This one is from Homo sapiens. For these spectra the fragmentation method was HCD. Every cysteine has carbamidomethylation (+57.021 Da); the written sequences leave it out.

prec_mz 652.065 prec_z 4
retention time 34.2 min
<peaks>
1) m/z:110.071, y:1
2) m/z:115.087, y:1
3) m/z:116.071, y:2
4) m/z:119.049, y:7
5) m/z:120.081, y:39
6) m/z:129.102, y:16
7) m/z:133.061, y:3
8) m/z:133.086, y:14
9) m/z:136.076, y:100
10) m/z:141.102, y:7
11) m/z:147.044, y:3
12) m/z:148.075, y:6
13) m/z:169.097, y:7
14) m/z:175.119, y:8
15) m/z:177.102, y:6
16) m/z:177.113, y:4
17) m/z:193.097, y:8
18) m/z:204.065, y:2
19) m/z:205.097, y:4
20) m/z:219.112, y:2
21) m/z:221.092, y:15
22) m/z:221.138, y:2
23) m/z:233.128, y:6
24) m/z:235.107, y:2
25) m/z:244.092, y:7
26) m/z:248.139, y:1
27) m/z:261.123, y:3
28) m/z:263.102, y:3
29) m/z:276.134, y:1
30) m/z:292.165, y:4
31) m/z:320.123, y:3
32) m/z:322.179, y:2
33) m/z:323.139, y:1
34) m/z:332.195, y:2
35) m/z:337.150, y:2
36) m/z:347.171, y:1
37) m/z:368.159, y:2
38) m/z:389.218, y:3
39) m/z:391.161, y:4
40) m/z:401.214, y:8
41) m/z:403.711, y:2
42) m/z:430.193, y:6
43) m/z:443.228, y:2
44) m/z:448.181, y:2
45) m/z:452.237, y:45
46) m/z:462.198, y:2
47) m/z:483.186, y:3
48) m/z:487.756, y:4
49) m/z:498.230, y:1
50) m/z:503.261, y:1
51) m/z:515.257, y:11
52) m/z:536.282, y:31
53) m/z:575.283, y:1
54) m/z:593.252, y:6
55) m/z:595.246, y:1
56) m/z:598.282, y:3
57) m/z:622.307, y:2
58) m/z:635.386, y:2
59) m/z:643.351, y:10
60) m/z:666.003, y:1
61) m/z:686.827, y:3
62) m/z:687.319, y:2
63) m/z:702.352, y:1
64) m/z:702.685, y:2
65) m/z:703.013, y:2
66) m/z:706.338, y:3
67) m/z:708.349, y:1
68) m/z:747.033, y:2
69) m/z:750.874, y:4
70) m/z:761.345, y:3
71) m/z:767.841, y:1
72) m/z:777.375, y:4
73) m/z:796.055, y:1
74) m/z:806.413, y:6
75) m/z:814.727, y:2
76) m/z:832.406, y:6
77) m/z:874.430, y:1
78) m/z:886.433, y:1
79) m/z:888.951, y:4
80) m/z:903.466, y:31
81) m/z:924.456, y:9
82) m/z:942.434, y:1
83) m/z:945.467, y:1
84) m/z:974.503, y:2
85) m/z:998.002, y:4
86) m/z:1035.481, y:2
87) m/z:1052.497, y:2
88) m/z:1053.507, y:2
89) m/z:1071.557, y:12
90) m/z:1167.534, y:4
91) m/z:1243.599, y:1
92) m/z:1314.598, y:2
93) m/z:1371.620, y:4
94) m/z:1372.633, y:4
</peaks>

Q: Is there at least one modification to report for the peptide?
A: No modification to report.

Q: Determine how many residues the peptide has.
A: It has 22 residues.

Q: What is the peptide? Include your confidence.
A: YGFDQFALYKEGDPAPYKNPER (0.99)

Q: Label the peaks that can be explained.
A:
  120.081 F immonium
  136.076 Y immonium
  141.102 internal PA-CO
  169.097 internal PA
  175.119 y1+
  177.102 internal GF-CO
  193.097 a2+
  205.097 internal GF
  219.112 internal FA
  221.092 b2+
  233.128 internal PY-CO
  235.107 internal FD-CO
  244.092 internal DQ
  248.139 internal QF-CO
  261.123 internal PY
  263.102 internal FD
  276.134 internal QF
  292.165 internal YK
  320.123 internal GFD
  322.179 y5++
  332.195 internal FAL
  347.171 internal QFA
  368.159 b3+
  389.218 internal PYK
  391.161 internal FDQ
  401.214 y3+
  403.711 y6++
  430.193 internal KEGD
  443.228 y7-H2O++
  448.181 internal GFDQ
  452.237 y7++
  462.198 internal DQFA
  483.186 b4+
  487.756 y8++
  498.230 y4-NH3+
  503.261 internal PYKN
  515.257 y4+
  536.282 y9++
  622.307 y11++
  643.351 y5+
  686.827 y12++
  708.349 y18+++
  750.874 y13++
  767.841 b13++
  806.413 y6+
  814.727 y21+++
  832.406 y14++
  886.433 y7-NH3+
  888.951 y15++
  903.466 y7+
  942.434 b8+
  974.503 y8+
  998.002 y17++
  1053.507 y18-NH3++
  1071.557 y9+
  1243.599 y11+

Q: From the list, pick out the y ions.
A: y1, y3, y4, y5, y6, y7, y8, y9, y11, y12, y13, y14, y15, y17, y18 and y21.

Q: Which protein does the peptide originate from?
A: Platelet glycoprotein VI (GP6, Q9HCN6), residues 138 to 159.